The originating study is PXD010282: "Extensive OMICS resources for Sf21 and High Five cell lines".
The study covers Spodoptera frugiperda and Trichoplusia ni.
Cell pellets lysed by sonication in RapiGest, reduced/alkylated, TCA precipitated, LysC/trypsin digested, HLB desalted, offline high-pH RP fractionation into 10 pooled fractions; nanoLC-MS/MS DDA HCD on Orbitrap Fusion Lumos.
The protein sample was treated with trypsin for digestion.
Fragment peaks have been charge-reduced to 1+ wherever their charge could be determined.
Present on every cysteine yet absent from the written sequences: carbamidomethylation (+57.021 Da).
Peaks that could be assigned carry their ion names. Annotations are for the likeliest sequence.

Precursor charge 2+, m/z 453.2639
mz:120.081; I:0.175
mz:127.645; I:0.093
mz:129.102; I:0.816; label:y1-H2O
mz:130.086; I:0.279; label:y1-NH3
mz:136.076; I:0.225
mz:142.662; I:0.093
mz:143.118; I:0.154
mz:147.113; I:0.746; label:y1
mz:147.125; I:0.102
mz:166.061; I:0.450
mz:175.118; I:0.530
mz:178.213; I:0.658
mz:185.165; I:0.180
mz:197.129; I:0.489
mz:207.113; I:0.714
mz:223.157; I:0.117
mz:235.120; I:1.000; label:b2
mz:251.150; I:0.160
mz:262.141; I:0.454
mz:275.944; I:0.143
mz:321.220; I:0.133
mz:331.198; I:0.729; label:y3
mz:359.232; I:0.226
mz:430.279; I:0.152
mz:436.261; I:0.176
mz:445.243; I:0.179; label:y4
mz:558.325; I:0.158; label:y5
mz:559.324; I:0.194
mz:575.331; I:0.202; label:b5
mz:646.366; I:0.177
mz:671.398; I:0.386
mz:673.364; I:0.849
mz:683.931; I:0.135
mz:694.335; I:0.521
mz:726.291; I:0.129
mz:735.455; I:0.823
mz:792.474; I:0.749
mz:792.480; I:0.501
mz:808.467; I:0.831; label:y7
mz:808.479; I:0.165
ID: PHIINPSK (near certain)
Formula: C41H68N12O11; Calculated monoisotopic mass: 904.5131 Da; Error: +0.2 ppm; Backbone bonds with an ion: 6 of 7; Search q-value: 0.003; Protein match: Tetratricopeptide repeat protein 4-like (LOC113494185, A0A7E5VIU9); Observed mass: 904.513 Da